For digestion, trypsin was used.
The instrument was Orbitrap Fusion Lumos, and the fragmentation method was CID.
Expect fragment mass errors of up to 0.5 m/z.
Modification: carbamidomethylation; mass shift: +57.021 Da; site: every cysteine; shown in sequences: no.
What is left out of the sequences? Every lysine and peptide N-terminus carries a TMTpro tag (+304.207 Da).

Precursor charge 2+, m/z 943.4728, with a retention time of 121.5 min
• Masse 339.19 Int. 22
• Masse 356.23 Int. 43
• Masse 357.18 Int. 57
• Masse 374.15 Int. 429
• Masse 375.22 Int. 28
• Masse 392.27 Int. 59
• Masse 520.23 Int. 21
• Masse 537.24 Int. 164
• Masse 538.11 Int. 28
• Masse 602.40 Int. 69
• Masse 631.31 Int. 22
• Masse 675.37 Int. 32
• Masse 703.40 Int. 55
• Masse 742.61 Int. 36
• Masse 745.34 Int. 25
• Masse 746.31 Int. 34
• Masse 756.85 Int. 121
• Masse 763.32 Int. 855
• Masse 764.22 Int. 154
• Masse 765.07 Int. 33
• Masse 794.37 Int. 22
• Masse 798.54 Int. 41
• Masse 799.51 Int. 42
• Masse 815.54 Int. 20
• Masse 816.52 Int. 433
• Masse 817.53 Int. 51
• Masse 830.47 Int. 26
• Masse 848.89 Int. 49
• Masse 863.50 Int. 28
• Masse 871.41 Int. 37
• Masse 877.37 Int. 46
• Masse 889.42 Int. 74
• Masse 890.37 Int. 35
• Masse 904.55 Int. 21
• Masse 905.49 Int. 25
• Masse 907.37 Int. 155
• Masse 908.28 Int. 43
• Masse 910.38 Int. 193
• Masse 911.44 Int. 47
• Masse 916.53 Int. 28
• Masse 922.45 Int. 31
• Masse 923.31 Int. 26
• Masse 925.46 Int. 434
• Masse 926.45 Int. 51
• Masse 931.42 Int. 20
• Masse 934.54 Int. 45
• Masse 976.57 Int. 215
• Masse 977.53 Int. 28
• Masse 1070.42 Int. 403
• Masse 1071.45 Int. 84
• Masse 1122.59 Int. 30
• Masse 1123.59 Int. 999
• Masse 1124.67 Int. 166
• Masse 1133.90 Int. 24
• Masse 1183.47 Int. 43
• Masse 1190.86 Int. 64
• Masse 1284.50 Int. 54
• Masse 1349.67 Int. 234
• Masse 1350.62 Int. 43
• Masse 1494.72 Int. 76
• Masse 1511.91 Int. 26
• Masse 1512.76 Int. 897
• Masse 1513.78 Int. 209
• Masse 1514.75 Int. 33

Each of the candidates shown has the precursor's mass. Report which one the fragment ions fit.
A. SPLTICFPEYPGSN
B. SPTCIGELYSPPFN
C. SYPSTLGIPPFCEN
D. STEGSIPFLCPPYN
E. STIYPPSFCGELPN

It's A: SPLTICFPEYPGSN.

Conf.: confident, 99%
Ion assignments: 356.23 y4-H2O; 357.18 y4-NH3; 374.15 y4; 375.22 y4 isotope; 392.27 b1; 520.23 y5-NH3; 537.24 y5; 538.11 y5 isotope; 602.40 b3; 675.37 a4; 703.40 b4; 745.34 y7-H2O; 746.31 y7-NH3; 763.32 y7; 764.22 y7 isotope; 798.54 b5-H2O; 799.51 b5-NH3; 816.52 b5; 817.53 b5 isotope; 910.38 y8; 911.44 y8 isotope; 934.54 p-H2O++; 976.57 b6; 977.53 b6 isotope; 1070.42 y9; 1071.45 y9 isotope; 1123.59 b7; 1124.67 b7 isotope; 1183.47 y10; 1284.50 y11; 1349.67 b9; 1350.62 b9 isotope; 1512.76 b10; 1513.78 b10 isotope